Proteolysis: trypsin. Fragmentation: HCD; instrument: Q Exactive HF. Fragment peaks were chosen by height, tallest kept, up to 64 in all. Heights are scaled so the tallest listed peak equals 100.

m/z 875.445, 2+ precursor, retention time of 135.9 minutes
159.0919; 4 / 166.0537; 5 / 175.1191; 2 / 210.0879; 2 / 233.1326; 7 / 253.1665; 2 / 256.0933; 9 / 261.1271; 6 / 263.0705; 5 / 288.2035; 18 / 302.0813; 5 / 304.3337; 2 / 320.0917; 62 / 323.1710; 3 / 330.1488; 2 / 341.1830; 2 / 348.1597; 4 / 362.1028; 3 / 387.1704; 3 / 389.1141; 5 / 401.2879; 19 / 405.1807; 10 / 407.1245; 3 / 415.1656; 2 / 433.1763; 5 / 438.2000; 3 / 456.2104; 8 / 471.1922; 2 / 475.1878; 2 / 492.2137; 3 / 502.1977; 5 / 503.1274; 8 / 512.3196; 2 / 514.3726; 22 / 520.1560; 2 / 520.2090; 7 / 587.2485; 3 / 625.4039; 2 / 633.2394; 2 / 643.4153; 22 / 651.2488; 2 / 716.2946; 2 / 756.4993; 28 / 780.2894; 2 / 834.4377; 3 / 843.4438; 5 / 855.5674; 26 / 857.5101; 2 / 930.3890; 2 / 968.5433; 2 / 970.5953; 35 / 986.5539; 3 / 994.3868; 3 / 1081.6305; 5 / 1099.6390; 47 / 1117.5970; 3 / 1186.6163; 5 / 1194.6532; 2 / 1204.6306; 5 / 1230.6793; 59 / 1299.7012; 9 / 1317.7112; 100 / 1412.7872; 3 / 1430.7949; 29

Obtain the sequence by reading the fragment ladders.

The precursor sits at m/z 875.445 with charge 2+, so the neutral mass is 1748.875 Da.

y ladder (C-terminus first), start = water + proton (19.018):
y2 288.2035: +269.1857 = a gap that could be L/I + R
y3 401.2879: +113.0844 = L/I
y4 514.3726: +113.0847 = L/I
y5 643.4153: +129.0427 = E
y6 756.4993: +113.0840 = L/I
y7 855.5674: +99.0681 = V
y8 970.5953: +115.0279 = D
y9 1099.6390: +129.0437 = E
y10 1230.6793: +131.0403 = M
y11 1317.7112: +87.0319 = S
y12 1430.7949: +113.0837 = L/I
End of the y ladder to MH+: 319.09 = a gap, not read here

Here is the b series, read from the N-terminus and starting from a proton (1.007):
b 320.0917: +319.0844 = a gap, not read here
b 433.1763: +113.0846 = L/I
b 520.2090: +87.0327 = S
b 651.2488: +131.0398 = M
b 780.2894: +129.0406 = E
b 994.3868: +214.0974 = a gap that could be D + V

Reading, N- to C-terminus: [319.0844 Da]LSMEDVLELL[269.1857 Da] (unresolved stretches are given as masses). I and L are not distinguished.

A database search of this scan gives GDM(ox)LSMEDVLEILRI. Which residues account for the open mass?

The gap of 319.0844 is GDM(ox), calculated 319.084.
The gap of 269.1857 is RI, calculated 269.185.
The whole peptide comes to 1748.869 Da, against 1748.875 measured.

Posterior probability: 99%
Assignments: 233.1326 is int. M(ox)L-CO, 256.0933 is b3-CH4SO, 261.1271 is int. M(ox)L, 263.0705 is int. DM(ox), 288.2035 is y2, 302.0813 is b3-H2O, 320.0917 is b3, 330.1488 is int. M(ox)LS-H2O, 348.1597 is int. M(ox)LS, 401.2879 is y3, 405.1807 is a4, 415.1656 is b4-H2O, 433.1763 is b4, 456.2104 is b5-CH4SO, 475.1878 is int. MEDV, 492.2137 is a5, 502.1977 is b5-H2O, 512.3196 is int. EILR, 514.3726 is y4, 520.2090 is b5, 587.2485 is b6-CH4SO, 625.4039 is y5-H2O, 633.2394 is b6-H2O, 643.4153 is y5, 651.2488 is b6, 716.2946 is b7-CH4SO, 756.4993 is y6, 780.2894 is b7, 843.4438 is precursor-CH4SO 2+, 855.5674 is y7, 930.3890 is b9-CH4SO, 970.5953 is y8, 994.3868 is b9, 1081.6305 is y9-H2O, 1099.6390 is y9, 1230.6793 is y10, 1299.7012 is y11-H2O, 1317.7112 is y11, 1412.7872 is y12-H2O, 1430.7949 is y12